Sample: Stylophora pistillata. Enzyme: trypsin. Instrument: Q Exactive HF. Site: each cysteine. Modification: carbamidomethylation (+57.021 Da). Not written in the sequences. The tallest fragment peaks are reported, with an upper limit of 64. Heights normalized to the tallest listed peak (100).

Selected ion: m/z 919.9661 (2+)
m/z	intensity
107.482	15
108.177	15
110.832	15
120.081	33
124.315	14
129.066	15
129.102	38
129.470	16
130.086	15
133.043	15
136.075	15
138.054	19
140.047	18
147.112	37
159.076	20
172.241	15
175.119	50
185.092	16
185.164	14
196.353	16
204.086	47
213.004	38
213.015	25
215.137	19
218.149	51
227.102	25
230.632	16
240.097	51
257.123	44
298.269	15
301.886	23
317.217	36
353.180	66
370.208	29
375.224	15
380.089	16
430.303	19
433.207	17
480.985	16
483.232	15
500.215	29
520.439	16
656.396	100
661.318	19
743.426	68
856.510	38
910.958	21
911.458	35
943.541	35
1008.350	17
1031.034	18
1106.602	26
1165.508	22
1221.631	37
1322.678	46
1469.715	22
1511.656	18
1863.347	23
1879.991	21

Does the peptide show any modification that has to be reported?
Yes. The peptide carries the following: oxidation on M4.

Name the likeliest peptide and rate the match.
QQLM(+15.99)TDYSLSPEIVAK (very strong, 99%)

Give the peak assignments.
129.102: y1-H2O, 130.086: y1-NH3, 136.075: Y immonium, 147.112: y1, 185.092: int. SP, 218.149: y2, 227.102: int. PE, 240.097: b2-NH3, 257.123: b2, 317.217: y3, 353.180: b3-NH3, 370.208: b3, 430.303: y4, 500.215: b4-NH3, 656.396: y6, 743.426: y7, 856.510: y8, 910.958: p-H2O++, 911.458: p-H2O++ 13C, 943.541: y9, 1106.602: y10, 1165.508: b10-H2O, 1221.631: y11, 1322.678: y12, 1469.715: y13

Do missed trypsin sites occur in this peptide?
No missed cleavages.

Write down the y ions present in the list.
y1, y2, y3, y4, y6, y7, y8, y9, y10, y11, y12 and y13.

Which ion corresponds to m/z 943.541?
m/z 943.541 represents y9, namely the last 9 residues (SLSPEIVAK), charge 1+.